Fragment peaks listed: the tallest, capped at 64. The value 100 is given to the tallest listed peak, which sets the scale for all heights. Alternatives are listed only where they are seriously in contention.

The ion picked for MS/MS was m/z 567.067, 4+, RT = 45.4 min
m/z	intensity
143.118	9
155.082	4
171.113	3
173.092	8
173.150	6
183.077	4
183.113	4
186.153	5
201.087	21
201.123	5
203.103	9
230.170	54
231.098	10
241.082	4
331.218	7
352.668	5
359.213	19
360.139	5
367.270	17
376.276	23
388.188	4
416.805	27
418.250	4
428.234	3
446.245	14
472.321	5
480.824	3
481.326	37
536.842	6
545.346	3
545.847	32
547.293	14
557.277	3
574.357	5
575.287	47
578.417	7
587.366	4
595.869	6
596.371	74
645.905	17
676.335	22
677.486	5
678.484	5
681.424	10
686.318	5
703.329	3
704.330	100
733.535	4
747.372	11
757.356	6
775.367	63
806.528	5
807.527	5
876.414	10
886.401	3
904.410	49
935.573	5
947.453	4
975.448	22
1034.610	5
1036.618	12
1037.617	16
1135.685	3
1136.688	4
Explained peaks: int AV-28 (143.118), int AV (171.113), int EA-28 (173.092), int EA-18 (183.077), int VT-18 (183.113), int EA (201.087), int VT (201.123), int TE-28 (203.103), intact tag (230.170), int TE (231.098), a1 (331.218), b1 (359.213), int TEE (360.139), y2^2 (367.270), y1 (376.276), y3^2 (416.805), a2 (418.250), b2-18 (428.234), b2 (446.245), y4-18^2 (472.321), y4^2 (481.326), y5-18^2 (536.842), y5^2 (545.847), a3 (547.293), b3-18 (557.277), b3 (575.287), y6-18^2 (587.366), y6^2 (596.371), y7^2 (645.905), a4 (676.335), y8^2 (681.424), b4-18 (686.318), b4 (704.330), y2 (733.535), a5 (747.372), b5-18 (757.356), b5 (775.367), a6 (876.414), b6-18 (886.401), b6 (904.410), a7 (947.453), b7 (975.448)
Candidates:
1. (+229.16)-ESEEAEAVTEEVK(+229.16)K(+229.16) [99%]
Theoretical neutral mass: 2264.2356 Da | Matched intensity: 87% | Cleavages seen: 13 of 13 | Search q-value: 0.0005 | Protein's organism: Pisum sativum | Stretches of unproven order: none

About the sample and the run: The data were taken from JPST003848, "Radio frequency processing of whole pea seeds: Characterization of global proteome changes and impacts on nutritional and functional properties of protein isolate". Origin (species): Lathyrus oleraceus subsp. oleraceus. The sample: material: seed protein isolate. Proteolysis: trypsin. Instrument: Q Exactive (fragmentation by HCD).